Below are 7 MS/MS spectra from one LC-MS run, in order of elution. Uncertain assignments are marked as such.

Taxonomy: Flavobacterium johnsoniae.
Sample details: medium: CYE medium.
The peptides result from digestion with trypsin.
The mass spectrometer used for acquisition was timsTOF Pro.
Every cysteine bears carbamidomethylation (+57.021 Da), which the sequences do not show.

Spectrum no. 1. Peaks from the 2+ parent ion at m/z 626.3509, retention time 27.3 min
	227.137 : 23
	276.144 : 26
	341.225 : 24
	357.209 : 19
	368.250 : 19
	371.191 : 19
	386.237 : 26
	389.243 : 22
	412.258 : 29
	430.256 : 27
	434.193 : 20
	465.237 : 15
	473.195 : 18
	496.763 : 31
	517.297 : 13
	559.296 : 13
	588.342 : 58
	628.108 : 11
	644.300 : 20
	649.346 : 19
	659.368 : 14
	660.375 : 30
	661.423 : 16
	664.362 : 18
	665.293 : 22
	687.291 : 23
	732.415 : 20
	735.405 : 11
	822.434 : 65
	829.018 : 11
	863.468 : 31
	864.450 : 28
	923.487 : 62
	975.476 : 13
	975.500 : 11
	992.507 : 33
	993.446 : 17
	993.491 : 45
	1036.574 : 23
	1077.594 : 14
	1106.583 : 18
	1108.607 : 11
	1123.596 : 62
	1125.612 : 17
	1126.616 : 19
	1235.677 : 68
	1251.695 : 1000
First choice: KSLTYAAQELK, very strong, 99%
Monoisotopic mass: 1250.6871 Da | Precursor mass error: +0.2 ppm | Explained intensity: 71% | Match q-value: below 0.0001
Annotated peaks: 371.19 [QEL internal], 389.24 [y3], 412.26 [b4-H2O], 465.24 [SLTY internal], 496.76 [b9²⁺], 517.30 [y4], 588.34 [y5], 659.37 [y6], 664.36 [b6], 735.41 [b7], 822.43 [y7], 863.47 [b8], 923.49 [y8], 975.48 [b9-NH3], 992.51 [b9], 1036.57 [y9], 1106.58 [y10-NH3], 1123.60 [y10], 1251.70 [parent]

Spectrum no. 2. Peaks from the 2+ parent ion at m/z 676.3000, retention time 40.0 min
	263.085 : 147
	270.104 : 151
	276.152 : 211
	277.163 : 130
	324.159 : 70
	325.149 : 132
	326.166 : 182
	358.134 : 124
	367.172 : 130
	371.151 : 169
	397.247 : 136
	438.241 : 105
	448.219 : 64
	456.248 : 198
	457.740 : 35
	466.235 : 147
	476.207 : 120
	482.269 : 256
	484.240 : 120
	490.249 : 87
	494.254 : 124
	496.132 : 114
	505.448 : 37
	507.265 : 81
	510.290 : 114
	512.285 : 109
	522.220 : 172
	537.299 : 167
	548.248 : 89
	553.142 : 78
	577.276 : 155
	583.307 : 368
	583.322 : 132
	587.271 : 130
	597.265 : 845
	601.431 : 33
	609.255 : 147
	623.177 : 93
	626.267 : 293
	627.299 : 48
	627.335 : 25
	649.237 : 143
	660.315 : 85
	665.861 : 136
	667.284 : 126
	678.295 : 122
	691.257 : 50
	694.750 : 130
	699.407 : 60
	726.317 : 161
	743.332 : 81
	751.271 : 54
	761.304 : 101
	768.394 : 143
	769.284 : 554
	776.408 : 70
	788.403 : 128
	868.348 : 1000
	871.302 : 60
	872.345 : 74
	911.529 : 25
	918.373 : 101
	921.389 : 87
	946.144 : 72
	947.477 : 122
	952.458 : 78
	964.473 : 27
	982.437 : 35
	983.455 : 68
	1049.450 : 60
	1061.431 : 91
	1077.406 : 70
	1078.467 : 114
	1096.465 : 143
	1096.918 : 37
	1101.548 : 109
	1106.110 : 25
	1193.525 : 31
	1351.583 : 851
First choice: TGPDIVCSMDEK, very strong, 99%
Monoisotopic mass: 1350.5796 Da | Precursor mass error: +4.4 ppm | Explained intensity: 45% | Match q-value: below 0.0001
Annotated peaks: 276.15 [y2], 371.15 [b4], 466.24 [b5-H2O], 484.24 [b5], 522.22 [y4], 583.31 [b6], 597.27 [y10²⁺], 609.26 [y5], 667.28 [parent-H2O²⁺], 743.33 [b7], 751.27 [y6-H2O], 769.28 [y6], 868.35 [y7], 1078.47 [y9-H2O], 1096.47 [y9], 1193.53 [y10], 1351.58 [parent]

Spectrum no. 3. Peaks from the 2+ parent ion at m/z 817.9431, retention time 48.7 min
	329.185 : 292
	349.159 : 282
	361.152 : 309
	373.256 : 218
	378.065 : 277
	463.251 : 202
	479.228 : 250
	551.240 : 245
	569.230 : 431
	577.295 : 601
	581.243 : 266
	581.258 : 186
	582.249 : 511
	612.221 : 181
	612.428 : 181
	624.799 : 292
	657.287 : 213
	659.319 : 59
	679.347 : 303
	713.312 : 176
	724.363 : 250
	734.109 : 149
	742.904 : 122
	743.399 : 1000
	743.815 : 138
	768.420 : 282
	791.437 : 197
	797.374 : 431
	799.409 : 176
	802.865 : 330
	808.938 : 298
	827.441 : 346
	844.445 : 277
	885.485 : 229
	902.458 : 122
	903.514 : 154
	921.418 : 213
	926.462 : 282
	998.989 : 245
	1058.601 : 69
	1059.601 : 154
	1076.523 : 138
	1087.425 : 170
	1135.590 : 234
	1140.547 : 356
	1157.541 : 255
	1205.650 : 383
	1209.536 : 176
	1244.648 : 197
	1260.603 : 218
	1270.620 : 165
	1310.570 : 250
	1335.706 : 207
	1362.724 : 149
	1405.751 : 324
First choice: TKAEFTITPGSEVVR, strong, 90%
Monoisotopic mass: 1633.8675 Da | Precursor mass error: +2.5 ppm | Explained intensity: 28% | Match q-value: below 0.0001
Annotated peaks: 373.26 [y3], 463.25 [FTIT internal], 577.30 [b5], 743.40 [y7], 791.44 [b7], 808.94 [parent-H2O²⁺], 827.44 [y8-NH3], 844.45 [y8], 1058.60 [y10], 1205.65 [y11], 1405.75 [y13]

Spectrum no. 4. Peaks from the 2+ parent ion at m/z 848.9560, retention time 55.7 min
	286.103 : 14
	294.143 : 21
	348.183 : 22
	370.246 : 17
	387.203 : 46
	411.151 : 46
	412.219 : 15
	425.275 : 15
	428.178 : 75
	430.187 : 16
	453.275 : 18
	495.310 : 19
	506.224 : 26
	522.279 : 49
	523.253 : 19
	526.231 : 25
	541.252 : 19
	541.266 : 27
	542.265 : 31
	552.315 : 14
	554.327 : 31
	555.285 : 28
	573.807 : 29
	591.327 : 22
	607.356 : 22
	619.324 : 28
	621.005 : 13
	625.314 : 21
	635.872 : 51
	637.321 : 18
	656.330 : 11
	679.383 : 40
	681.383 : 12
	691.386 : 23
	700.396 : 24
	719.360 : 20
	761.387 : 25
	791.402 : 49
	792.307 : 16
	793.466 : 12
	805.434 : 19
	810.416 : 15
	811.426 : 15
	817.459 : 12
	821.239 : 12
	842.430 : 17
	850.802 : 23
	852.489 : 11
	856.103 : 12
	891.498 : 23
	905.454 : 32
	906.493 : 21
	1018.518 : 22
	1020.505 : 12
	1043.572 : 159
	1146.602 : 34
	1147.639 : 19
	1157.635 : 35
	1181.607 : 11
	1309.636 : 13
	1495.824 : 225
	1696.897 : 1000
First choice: SNPEILHNIQYQIK, very strong, 99%
Monoisotopic mass: 1695.8944 Da | Precursor mass error: +1.8 ppm | Explained intensity: 72% | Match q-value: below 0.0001
Annotated peaks: 370.25 [y3-H2O], 387.20 [b7-H2O²⁺], 411.15 [b4-NH3], 428.18 [b4], 522.28 [y8²⁺], 523.25 [b5-H2O], 541.27 [b5], 573.81 [b10²⁺], 637.32 [b6-NH3], 679.38 [y5], 691.39 [y11-NH3²⁺], 719.36 [b12²⁺], 791.40 [b7], 805.43 [y13²⁺], 905.45 [b8], 906.49 [y7], 1018.52 [b9], 1043.57 [y8], 1146.60 [b10], 1309.64 [b11], 1495.82 [y12], 1696.90 [parent]

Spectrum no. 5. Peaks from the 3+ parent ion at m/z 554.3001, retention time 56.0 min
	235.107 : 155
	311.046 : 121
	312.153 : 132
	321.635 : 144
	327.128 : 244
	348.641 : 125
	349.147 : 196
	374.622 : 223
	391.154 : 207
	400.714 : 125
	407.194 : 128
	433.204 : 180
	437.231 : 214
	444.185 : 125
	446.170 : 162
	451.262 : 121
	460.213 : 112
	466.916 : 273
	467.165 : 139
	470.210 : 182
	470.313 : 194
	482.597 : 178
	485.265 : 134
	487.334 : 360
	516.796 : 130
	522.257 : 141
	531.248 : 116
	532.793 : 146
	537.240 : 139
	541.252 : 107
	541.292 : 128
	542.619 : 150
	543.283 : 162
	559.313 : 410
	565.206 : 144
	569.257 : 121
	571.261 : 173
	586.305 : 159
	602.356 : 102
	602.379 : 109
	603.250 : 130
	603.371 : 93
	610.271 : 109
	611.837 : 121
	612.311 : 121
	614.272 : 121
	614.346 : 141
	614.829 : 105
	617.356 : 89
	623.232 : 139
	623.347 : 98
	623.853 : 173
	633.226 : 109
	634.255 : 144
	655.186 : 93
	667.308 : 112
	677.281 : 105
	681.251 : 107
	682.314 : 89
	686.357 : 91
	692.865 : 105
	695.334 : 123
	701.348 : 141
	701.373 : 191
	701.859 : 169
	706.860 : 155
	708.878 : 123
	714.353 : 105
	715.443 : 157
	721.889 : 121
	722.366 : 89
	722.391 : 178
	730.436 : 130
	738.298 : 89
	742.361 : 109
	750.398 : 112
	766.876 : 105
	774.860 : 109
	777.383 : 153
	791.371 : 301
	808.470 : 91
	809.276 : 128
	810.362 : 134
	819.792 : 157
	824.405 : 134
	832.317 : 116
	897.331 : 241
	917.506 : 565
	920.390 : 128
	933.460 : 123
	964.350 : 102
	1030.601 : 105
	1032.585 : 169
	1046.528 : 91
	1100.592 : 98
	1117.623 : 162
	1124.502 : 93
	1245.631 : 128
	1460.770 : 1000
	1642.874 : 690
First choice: SITNQSLSDLDAKLR, very strong, 99%
Monoisotopic mass: 1659.8792 Da | Precursor mass error: -0.4 ppm | Explained intensity: 25% | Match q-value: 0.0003
Annotated peaks: 470.31 [y4-NH3], 487.33 [y4], 559.31 [y10²⁺], 602.36 [y5], 614.27 [b6-NH3], 614.35 [y11-H2O²⁺], 614.83 [y11-NH3²⁺], 623.35 [y11²⁺], 715.44 [y6], 721.89 [y13-H2O²⁺], 722.37 [y13-NH3²⁺], 722.39 [y13-H2O²⁺ iso1], 917.51 [y8], 1030.60 [y9], 1100.59 [y10-NH3], 1117.62 [y10], 1460.77 [y13]

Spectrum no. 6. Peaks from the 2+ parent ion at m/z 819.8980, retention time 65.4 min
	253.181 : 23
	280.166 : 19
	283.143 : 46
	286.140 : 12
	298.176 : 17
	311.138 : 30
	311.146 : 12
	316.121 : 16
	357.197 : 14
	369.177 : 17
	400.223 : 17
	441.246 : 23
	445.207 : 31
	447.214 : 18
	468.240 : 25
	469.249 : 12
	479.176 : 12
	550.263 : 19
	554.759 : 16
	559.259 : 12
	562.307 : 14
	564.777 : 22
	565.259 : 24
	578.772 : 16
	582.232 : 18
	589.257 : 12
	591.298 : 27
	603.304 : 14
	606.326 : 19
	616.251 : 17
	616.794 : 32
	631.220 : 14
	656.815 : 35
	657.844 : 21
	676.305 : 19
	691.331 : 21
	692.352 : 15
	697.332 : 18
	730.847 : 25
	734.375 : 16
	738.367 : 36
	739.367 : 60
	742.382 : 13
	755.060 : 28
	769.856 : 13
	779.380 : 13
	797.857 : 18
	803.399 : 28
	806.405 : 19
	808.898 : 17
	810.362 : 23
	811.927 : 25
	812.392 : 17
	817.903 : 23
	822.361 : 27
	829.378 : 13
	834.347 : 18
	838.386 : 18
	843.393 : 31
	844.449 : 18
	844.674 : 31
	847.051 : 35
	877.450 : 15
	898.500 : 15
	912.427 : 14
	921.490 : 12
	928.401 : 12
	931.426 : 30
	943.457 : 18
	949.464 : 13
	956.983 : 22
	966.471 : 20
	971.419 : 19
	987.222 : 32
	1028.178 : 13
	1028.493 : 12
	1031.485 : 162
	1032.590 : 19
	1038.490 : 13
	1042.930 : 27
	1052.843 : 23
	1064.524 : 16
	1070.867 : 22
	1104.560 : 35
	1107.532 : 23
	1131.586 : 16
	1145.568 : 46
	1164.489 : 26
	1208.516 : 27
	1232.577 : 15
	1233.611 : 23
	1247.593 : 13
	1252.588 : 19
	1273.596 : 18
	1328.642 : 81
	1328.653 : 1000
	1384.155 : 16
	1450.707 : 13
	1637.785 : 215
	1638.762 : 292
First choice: YFPSITSNNFTYGK, strong, 90%
Monoisotopic mass: 1637.7726 Da | Precursor mass error: +5.4 ppm | Explained intensity: 38% | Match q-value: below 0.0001
Annotated peaks: 280.17 [PSI-H2O internal], 283.14 [a2], 298.18 [PSI internal], 311.14 [b2], 468.24 [y4], 691.33 [b6-H2O], 738.37 [y13²⁺], 843.39 [y7], 912.43 [y8-H2O], 1031.49 [y9], 1328.65 [y12]

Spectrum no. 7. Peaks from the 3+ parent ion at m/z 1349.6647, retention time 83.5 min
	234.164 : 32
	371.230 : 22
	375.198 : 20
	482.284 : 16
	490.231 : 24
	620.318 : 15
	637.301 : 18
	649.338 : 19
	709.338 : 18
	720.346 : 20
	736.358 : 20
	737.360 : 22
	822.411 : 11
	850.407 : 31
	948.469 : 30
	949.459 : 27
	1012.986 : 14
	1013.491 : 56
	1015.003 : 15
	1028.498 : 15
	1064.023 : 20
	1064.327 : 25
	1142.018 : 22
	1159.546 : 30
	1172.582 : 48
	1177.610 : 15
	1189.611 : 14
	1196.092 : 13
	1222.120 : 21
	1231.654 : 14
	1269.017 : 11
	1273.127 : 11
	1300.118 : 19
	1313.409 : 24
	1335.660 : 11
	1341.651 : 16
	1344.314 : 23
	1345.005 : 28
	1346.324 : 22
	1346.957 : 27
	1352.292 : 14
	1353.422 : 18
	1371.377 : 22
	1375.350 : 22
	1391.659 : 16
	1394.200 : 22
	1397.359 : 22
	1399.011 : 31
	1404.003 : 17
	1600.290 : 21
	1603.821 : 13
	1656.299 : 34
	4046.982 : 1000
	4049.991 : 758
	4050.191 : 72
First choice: NFLDFVNPNSLEIVTGYVEPSLSTAQNEDKFQFQR, weak, 60%
Annotated peaks: 375.20 [b3], 490.23 [b4], 637.30 [b5], 736.36 [b6], 822.41 [a7], 850.41 [b7], 948.47 [y16²⁺], 1012.99 [y17²⁺], 1172.58 [y20²⁺], 1656.30 [y29²⁺], 4046.98 [parent]